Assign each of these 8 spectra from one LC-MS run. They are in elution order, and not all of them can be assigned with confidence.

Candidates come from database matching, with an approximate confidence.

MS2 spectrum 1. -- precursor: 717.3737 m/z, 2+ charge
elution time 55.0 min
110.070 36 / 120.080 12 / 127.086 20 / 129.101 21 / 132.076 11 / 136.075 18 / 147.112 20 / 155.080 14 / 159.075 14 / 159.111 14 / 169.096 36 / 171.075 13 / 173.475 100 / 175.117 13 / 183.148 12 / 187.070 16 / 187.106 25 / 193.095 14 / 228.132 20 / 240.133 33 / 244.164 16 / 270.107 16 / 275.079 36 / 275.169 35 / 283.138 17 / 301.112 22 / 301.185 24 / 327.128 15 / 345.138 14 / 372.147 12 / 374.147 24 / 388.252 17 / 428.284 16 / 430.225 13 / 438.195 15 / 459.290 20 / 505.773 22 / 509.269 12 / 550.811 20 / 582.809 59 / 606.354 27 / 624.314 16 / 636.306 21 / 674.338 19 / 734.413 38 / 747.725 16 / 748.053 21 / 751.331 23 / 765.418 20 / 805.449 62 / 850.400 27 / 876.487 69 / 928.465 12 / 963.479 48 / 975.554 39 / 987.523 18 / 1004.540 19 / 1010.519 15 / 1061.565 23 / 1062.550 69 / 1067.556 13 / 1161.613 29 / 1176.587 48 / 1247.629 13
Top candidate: VSAN[+0.9840]GQAAQFALGAK
Confidence in the match: 95%
Elemental formula: C62H100N18O21; Calculated mass: 1432.7310 Da; Bond coverage: 12 of 14
Labelled peaks:
110.070 36 (?) / 120.080 12 (immonium F) / 127.086 20 (?) / 129.101 21 (y1-18) / 132.076 11 (?) / 136.075 18 (?) / 147.112 20 (y1) / 155.080 14 (?) / 159.075 14 (?) / 159.111 14 (a2) / 169.096 36 (b2-18) / 171.075 13 (?) / 173.475 100 (?) / 175.117 13 (?) / 183.148 12 (?) / 187.070 16 (?) / 187.106 25 (b2) / 193.095 14 (?) / 228.132 20 (?) / 240.133 33 (b3-18) / 244.164 16 (?) / 270.107 16 (?) / 275.079 36 (?) / 275.169 35 (y3) / 283.138 17 (?) / 301.112 22 (internal N[+0.9840]GQ) / 301.185 24 (?) / 327.128 15 (?) / 345.138 14 (?) / 372.147 12 (internal AN[+0.9840]GQ) / 374.147 24 (?) / 388.252 17 (y4) / 428.284 16 (?) / 430.225 13 (?) / 438.195 15 (?) / 459.290 20 (y5) / 505.773 22 (?) / 509.269 12 (?) / 550.811 20 (?) / 582.809 59 (?) / 606.354 27 (y6) / 624.314 16 (y13^2+) / 636.306 21 (?) / 674.338 19 (?) / 734.413 38 (y7) / 747.725 16 (?) / 748.053 21 (?) / 751.331 23 (?) / 765.418 20 (?) / 805.449 62 (y8) / 850.400 27 (?) / 876.487 69 (y9) / 928.465 12 (?) / 963.479 48 (?) / 975.554 39 (?) / 987.523 18 (y10-17) / 1004.540 19 (y10) / 1010.519 15 (?) / 1061.565 23 (y11) / 1062.550 69 (?) / 1067.556 13 (?) / 1161.613 29 (?) / 1176.587 48 (y12) / 1247.629 13 (y13)

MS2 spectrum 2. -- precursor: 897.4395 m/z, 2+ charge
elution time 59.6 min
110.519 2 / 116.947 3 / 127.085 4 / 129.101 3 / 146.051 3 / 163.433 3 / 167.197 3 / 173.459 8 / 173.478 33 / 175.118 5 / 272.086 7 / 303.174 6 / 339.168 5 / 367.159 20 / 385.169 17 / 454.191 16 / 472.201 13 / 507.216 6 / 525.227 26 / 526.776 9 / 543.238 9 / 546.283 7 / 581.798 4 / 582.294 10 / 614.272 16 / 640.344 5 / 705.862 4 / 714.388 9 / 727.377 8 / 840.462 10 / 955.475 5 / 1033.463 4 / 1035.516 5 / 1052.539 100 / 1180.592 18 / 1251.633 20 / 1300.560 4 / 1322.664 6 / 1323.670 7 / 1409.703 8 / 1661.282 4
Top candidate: SN[-17.0265]SISAAQPDLSSHLAGR
Confidence in the match: 70%
Close rivals: something unlisted, 30%
Labelled peaks:
110.519 2 (?) / 116.947 3 (?) / 127.085 4 (?) / 129.101 3 (?) / 146.051 3 (?) / 163.433 3 (?) / 167.197 3 (?) / 173.459 8 (?) / 173.478 33 (?) / 175.118 5 (y1) / 272.086 7 (b3) / 303.174 6 (y3) / 339.168 5 (?) / 367.159 20 (b4-18) / 385.169 17 (b4) / 454.191 16 (b5-18) / 472.201 13 (b5) / 507.216 6 (?) / 525.227 26 (b6-18) / 526.776 9 (y10^2+) / 543.238 9 (b6) / 546.283 7 (?) / 581.798 4 (y11-18^2+) / 582.294 10 (y11-17^2+) / 614.272 16 (b7) / 640.344 5 (y6) / 705.862 4 (?) / 714.388 9 (?) / 727.377 8 (y7) / 840.462 10 (y8) / 955.475 5 (y9) / 1033.463 4 (?) / 1035.516 5 (y10-17) / 1052.539 100 (y10) / 1180.592 18 (y11) / 1251.633 20 (y12) / 1300.560 4 (?) / 1322.664 6 (y13) / 1323.670 7 (y13 iso1) / 1409.703 8 (y14) / 1661.282 4 (?)

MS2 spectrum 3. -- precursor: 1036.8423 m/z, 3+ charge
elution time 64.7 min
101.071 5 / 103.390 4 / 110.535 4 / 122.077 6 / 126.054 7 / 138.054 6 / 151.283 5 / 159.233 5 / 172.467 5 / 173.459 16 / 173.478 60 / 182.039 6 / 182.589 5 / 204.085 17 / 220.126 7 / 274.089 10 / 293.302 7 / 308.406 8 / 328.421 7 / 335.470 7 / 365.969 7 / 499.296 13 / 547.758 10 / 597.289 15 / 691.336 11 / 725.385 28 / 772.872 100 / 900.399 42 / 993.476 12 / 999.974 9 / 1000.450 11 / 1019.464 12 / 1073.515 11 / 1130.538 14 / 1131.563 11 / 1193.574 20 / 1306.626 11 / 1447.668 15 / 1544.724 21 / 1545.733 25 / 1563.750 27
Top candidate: SSEPVREDPPVIQEPPGYGGYQPEPLNR as its M+1 isotope
Confidence in the match: 90%
Elemental formula: C137H207N37O46; Calculated mass: 3106.4996 Da; Bond coverage: 9 of 27
Labelled peaks:
101.071 5 (immonium Q) / 103.390 4 (?) / 110.535 4 (?) / 122.077 6 (?) / 126.054 7 (?) / 138.054 6 (?) / 151.283 5 (?) / 159.233 5 (?) / 172.467 5 (?) / 173.459 16 (?) / 173.478 60 (?) / 182.039 6 (?) / 182.589 5 (?) / 204.085 17 (?) / 220.126 7 (?) / 274.089 10 (?) / 293.302 7 (?) / 308.406 8 (?) / 328.421 7 (?) / 335.470 7 (?) / 365.969 7 (?) / 499.296 13 (y4) / 547.758 10 (b10^2+) / 597.289 15 (b11^2+) / 691.336 11 (?) / 725.385 28 (y6) / 772.872 100 (y14^2+) / 900.399 42 (b8) / 993.476 12 (?) / 999.974 9 (?) / 1000.450 11 (?) / 1019.464 12 (?) / 1073.515 11 (y9) / 1130.538 14 (y10) / 1131.563 11 (?) / 1193.574 20 (b11) / 1306.626 11 (?) / 1447.668 15 (y13) / 1544.724 21 (y14) / 1545.733 25 (b14-18) / 1563.750 27 (b14)

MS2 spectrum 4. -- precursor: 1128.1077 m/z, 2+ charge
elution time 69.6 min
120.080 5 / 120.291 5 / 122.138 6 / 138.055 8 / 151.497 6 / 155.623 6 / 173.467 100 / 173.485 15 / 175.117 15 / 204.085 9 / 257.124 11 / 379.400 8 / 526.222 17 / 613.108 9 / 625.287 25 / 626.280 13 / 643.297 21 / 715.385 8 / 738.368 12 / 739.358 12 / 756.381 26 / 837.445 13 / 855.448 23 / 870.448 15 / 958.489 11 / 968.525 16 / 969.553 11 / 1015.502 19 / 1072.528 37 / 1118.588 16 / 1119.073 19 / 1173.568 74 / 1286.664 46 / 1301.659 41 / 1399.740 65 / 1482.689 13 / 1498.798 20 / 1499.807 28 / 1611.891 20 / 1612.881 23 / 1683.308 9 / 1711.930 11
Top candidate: EGTQQVLVLITGGPSQDEVKR as its M+1 isotope
Confidence in the match: 90%
Elemental formula: C96H164N28O34; Calculated mass: 2253.1965 Da; Bond coverage: 9 of 20
Labelled peaks:
120.080 5 (?) / 120.291 5 (?) / 122.138 6 (?) / 138.055 8 (?) / 151.497 6 (?) / 155.623 6 (?) / 173.467 100 (?) / 173.485 15 (?) / 175.117 15 (y1) / 204.085 9 (?) / 257.124 11 (internal QQ) / 379.400 8 (?) / 526.222 17 (b5-18) / 613.108 9 (?) / 625.287 25 (b6-18) / 626.280 13 (?) / 643.297 21 (b6) / 715.385 8 (?) / 738.368 12 (b7-18) / 739.358 12 (b7-17) / 756.381 26 (b7) / 837.445 13 (b8-18) / 855.448 23 (b8) / 870.448 15 (?) / 958.489 11 (y8) / 968.525 16 (b9) / 969.553 11 (?) / 1015.502 19 (y9) / 1072.528 37 (y10) / 1118.588 16 (precursor-18^2+) / 1119.073 19 (precursor-17^2+) / 1173.568 74 (y11) / 1286.664 46 (y12) / 1301.659 41 (?) / 1399.740 65 (y13) / 1482.689 13 (?) / 1498.798 20 (y14) / 1499.807 28 (y14 iso1) / 1611.891 20 (y15) / 1612.881 23 (y15 iso1) / 1683.308 9 (?) / 1711.930 11 (?)

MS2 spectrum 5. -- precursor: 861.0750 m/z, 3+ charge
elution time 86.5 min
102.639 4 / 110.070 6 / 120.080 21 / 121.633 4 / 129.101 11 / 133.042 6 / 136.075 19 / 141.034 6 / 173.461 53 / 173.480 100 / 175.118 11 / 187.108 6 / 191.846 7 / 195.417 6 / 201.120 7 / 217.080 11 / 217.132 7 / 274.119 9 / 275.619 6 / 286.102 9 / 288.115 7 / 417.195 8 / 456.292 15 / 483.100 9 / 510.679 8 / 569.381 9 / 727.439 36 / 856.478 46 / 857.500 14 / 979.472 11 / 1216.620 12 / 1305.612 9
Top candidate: SESIC[+57.0215]PFGDGASGVC[+57.0215]TVEGTLPLAR as its M+1 isotope
Confidence in the match: 90%
Elemental formula: C108H174N30O39S2; Calculated mass: 2579.1996 Da; Bond coverage: 8 of 24
Labelled peaks:
102.639 4 (?) / 110.070 6 (?) / 120.080 21 (immonium F) / 121.633 4 (?) / 129.101 11 (?) / 133.042 6 (immonium C(cam)) / 136.075 19 (?) / 141.034 6 (?) / 173.461 53 (?) / 173.480 100 (?) / 175.118 11 (y1) / 187.108 6 (?) / 191.846 7 (?) / 195.417 6 (?) / 201.120 7 (?) / 217.080 11 (b2) / 217.132 7 (?) / 274.119 9 (?) / 275.619 6 (?) / 286.102 9 (b3-18) / 288.115 7 (internal EGT) / 417.195 8 (b4) / 456.292 15 (y4) / 483.100 9 (?) / 510.679 8 (?) / 569.381 9 (y5) / 727.439 36 (y7) / 856.478 46 (y8) / 857.500 14 (?) / 979.472 11 (?) / 1216.620 12 (y11) / 1305.612 9 (?)

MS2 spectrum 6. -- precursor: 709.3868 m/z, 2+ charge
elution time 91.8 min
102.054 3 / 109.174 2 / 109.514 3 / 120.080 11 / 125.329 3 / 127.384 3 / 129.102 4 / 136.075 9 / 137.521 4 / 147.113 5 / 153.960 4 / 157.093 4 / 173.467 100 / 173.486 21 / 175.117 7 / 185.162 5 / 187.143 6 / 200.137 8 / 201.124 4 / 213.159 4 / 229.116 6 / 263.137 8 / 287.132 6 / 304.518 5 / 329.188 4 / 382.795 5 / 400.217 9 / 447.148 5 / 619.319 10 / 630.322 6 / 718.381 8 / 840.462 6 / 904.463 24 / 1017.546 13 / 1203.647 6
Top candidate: LTNAIWVLAEMR as its M+1 isotope
Confidence in the match: 99%
Elemental formula: C64H105N17O17S; Calculated mass: 1415.7595 Da; Bond coverage: 5 of 11
Labelled peaks:
102.054 3 (immonium E) / 109.174 2 (?) / 109.514 3 (?) / 120.080 11 (?) / 125.329 3 (?) / 127.384 3 (?) / 129.102 4 (?) / 136.075 9 (?) / 137.521 4 (?) / 147.113 5 (?) / 153.960 4 (?) / 157.093 4 (?) / 173.467 100 (?) / 173.486 21 (?) / 175.117 7 (y1) / 185.162 5 (?) / 187.143 6 (a2) / 200.137 8 (?) / 201.124 4 (?) / 213.159 4 (?) / 229.116 6 (?) / 263.137 8 (?) / 287.132 6 (internal TNA) / 304.518 5 (?) / 329.188 4 (?) / 382.795 5 (?) / 400.217 9 (b4) / 447.148 5 (?) / 619.319 10 (y5) / 630.322 6 (?) / 718.381 8 (y6) / 840.462 6 (?) / 904.463 24 (y7) / 1017.546 13 (y8) / 1203.647 6 (?)

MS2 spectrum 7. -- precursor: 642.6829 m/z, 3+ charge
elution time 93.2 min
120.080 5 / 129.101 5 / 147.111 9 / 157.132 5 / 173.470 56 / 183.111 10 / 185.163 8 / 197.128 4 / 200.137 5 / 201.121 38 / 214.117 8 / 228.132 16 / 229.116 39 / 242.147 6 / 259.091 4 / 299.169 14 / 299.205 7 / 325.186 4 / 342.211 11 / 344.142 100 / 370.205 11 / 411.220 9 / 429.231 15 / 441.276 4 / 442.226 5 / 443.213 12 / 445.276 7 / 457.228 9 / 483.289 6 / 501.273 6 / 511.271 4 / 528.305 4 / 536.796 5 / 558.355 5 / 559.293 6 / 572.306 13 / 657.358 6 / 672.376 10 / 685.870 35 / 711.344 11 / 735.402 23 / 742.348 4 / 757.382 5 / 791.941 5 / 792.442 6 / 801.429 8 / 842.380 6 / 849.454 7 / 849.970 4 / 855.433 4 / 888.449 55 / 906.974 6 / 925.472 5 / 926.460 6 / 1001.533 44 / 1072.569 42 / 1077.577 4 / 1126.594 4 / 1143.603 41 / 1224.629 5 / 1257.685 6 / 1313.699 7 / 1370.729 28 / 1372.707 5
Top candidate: IDDLVGGLAALSELH[+57.0215]AFK
Confidence in the match: 85%
Close rivals: something unlisted, 15%
Elemental formula: C87H140N22O27; Calculated mass: 1925.0258 Da; Bond coverage: 14 of 17
Labelled peaks:
120.080 5 (immonium F) / 129.101 5 (y1-18) / 147.111 9 (y1) / 157.132 5 (?) / 173.470 56 (?) / 183.111 10 (y3^2+) / 185.163 8 (?) / 197.128 4 (?) / 200.137 5 (?) / 201.121 38 (a2) / 214.117 8 (internal VGG) / 228.132 16 (internal GGL) / 229.116 39 (b2) / 242.147 6 (internal GLA) / 259.091 4 (?) / 299.169 14 (internal GGLA) / 299.205 7 (?) / 325.186 4 (?) / 342.211 11 (?) / 344.142 100 (b3) / 370.205 11 (?) / 411.220 9 (?) / 429.231 15 (a4) / 441.276 4 (?) / 442.226 5 (?) / 443.213 12 (internal DDLV) / 445.276 7 (?) / 457.228 9 (b4) / 483.289 6 (?) / 501.273 6 (y8^2+) / 511.271 4 (?) / 528.305 4 (?) / 536.796 5 (?) / 558.355 5 (?) / 559.293 6 (y4) / 572.306 13 (y10^2+) / 657.358 6 (y12^2+) / 672.376 10 (y5) / 685.870 35 (y13^2+) / 711.344 11 (?) / 735.402 23 (y14^2+) / 742.348 4 (?) / 757.382 5 (?) / 791.941 5 (y15^2+) / 792.442 6 (y15^2+ iso1) / 801.429 8 (?) / 842.380 6 (?) / 849.454 7 (y16^2+) / 849.970 4 (?) / 855.433 4 (?) / 888.449 55 (y7) / 906.974 6 (y17^2+) / 925.472 5 (?) / 926.460 6 (?) / 1001.533 44 (y8) / 1072.569 42 (y9) / 1077.577 4 (?) / 1126.594 4 (?) / 1143.603 41 (y10) / 1224.629 5 (?) / 1257.685 6 (?) / 1313.699 7 (y12) / 1370.729 28 (y13) / 1372.707 5 (?)

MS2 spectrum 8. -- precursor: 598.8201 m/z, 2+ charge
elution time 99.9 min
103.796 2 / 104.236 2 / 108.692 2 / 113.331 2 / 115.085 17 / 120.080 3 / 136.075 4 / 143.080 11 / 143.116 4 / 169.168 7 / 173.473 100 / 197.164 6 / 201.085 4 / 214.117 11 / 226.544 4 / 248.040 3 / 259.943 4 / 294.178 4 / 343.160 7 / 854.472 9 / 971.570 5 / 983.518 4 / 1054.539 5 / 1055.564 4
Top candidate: [+43.0058]-VAEYVQAVFK
Confidence in the match: 40%
Close rivals: something unlisted, 60%
Labelled peaks:
103.796 2 (?) / 104.236 2 (?) / 108.692 2 (?) / 113.331 2 (?) / 115.085 17 (a1) / 120.080 3 (immonium F) / 136.075 4 (immonium Y) / 143.080 11 (b1) / 143.116 4 (?) / 169.168 7 (?) / 173.473 100 (?) / 197.164 6 (?) / 201.085 4 (?) / 214.117 11 (b2) / 226.544 4 (?) / 248.040 3 (?) / 259.943 4 (?) / 294.178 4 (y2) / 343.160 7 (b3) / 854.472 9 (y7) / 971.570 5 (?) / 983.518 4 (y8) / 1054.539 5 (y9) / 1055.564 4 (?)

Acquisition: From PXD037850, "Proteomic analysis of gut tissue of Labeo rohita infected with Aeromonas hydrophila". Sample species: Labeo rohita. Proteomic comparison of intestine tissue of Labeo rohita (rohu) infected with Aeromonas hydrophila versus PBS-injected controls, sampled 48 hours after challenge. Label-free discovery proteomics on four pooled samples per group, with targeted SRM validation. Sample conditions: material: intestine tissue; treatment: vehicle (PBS injection); time: 48 hours post infection. The proteins underwent trypsin digestion. Recorded with HCD fragmentation (instrument: Orbitrap Fusion).